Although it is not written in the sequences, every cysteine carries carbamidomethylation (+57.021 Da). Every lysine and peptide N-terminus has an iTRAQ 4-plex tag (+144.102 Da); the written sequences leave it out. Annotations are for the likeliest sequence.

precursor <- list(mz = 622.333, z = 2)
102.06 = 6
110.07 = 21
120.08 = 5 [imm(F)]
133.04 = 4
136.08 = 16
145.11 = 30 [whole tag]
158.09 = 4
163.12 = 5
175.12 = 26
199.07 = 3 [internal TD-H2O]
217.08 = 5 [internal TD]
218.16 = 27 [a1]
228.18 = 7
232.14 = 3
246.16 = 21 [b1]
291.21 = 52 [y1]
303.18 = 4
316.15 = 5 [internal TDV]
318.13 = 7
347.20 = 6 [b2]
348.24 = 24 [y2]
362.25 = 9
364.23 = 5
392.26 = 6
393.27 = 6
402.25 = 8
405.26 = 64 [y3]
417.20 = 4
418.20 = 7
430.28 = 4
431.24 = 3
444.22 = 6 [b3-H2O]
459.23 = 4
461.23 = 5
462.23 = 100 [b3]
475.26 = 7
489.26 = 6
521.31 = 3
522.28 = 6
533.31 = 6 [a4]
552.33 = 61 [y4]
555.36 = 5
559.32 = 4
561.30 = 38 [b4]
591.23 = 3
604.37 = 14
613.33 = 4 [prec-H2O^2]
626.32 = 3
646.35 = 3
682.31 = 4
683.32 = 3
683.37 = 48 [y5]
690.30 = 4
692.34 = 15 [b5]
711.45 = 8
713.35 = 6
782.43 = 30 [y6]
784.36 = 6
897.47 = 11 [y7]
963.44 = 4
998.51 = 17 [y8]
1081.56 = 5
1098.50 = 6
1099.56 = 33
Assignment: TTDVMFGGK, probability 99%
Mods: only the fixed ones
Molecular formula: C49[13C]6H90N12[15N]2O16S
Calculated mass: 1242.6522 Da
Intensity explained: 66%
Bond coverage: 8 of 8
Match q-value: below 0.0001
Species: Mus musculus
Precursor neutral mass: 1242.651 Da

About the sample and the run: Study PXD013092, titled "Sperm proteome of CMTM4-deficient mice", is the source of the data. Source organism: Mus musculus. Experimental condition: material: sperm; itraq mix: Cmtm4 knockout and wild type. Protein digestion was performed with trypsin. The instrument in this experiment was Q Exactive.